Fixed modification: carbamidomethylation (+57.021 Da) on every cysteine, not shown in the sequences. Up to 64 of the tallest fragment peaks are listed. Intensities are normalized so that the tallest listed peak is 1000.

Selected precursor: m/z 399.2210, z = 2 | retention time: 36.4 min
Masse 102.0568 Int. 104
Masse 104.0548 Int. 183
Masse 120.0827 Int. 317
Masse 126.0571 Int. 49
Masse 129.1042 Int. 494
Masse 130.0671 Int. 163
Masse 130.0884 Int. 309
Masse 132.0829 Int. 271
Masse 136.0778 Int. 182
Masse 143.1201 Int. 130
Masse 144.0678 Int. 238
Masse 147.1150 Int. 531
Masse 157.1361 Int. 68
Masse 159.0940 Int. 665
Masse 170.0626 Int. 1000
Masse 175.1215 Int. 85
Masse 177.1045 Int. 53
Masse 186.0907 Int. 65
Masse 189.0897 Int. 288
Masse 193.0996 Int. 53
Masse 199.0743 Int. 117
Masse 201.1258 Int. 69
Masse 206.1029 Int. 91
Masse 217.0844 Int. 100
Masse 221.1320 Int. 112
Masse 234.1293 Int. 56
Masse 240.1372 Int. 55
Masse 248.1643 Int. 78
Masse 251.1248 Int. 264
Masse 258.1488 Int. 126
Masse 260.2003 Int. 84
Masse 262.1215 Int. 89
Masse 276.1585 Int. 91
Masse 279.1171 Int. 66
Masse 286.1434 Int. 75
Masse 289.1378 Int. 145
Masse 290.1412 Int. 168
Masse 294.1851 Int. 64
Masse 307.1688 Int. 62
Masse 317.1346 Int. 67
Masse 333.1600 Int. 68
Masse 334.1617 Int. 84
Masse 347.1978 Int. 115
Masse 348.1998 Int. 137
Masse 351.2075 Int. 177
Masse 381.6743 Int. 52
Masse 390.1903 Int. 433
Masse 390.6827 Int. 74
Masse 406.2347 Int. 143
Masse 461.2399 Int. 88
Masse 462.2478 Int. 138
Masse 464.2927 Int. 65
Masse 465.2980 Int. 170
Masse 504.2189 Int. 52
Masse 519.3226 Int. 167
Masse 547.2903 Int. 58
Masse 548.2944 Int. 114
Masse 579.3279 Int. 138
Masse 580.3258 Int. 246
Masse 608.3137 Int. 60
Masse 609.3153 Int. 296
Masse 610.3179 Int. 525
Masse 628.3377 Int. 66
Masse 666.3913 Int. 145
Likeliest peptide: MFISATK
Probability correct: 0.99
Monoisotopic mass: 796.4153 Da
Precursor mass error: +15.2 ppm
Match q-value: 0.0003
Precursor neutral mass: 796.427 Da
Residues the ladder does not order: S4-A5
Fragment ions: 104.05 imm M, 120.08 imm F, 129.10 y1-H2O, 130.09 y1-NH3, 147.12 y1, 248.16 y2, 251.12 a2, 279.12 b2, 348.20 int FIS, 406.23 y4, 519.32 y5, 666.39 y6

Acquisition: The sample: material: bacterial cells; medium: meat simulation medium; time: exponential growth phase. Protein cleavage by trypsin. The spectra come from Q Exactive HF-X, and fragmentation was by HCD.